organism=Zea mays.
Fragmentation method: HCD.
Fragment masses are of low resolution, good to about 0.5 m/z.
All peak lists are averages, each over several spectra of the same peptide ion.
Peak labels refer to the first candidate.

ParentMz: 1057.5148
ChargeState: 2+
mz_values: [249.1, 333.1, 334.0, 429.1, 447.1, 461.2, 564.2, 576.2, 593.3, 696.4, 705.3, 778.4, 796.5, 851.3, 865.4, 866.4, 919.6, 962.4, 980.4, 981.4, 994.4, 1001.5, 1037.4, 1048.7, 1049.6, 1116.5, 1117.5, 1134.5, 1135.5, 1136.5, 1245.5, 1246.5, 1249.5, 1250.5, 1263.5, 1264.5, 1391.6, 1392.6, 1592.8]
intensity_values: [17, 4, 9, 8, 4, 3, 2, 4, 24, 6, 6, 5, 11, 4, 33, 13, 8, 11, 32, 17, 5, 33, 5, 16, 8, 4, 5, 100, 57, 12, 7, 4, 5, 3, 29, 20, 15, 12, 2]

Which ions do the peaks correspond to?
* 333.1 = y3
* 593.3 = y5
* 778.4 = y7
* 865.4 = y8
* 1037.4 = y10
* 1134.5 = y11
* 1263.5 = y12
* 1391.6 = y13
* 696.4 = y13(2+)
* 796.5 = y15(2+)
* 919.6 = y17(2+)
* 851.3 = b7
* 1249.5 = b11
* 576.2 = y5-NH3
* 1245.5 = y12-H2O
* 705.3 = b6-H2O
* 249.1 = a2
* 962.4 = b8-H2O or y9-H2O
* 980.4 = y9 or b8
* 1048.7 = precursor-H2O(2+)
* 866.4 = y8 iso1
* 1135.5 = y11 iso1
* 1250.5 = b11 iso1
* 1264.5 = y12 iso1
* 1392.6 = y13 iso1

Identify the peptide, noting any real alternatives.
LYMDSLKEPGDSGKPYSAR
Probability correct: 99%
Other candidates: nothing close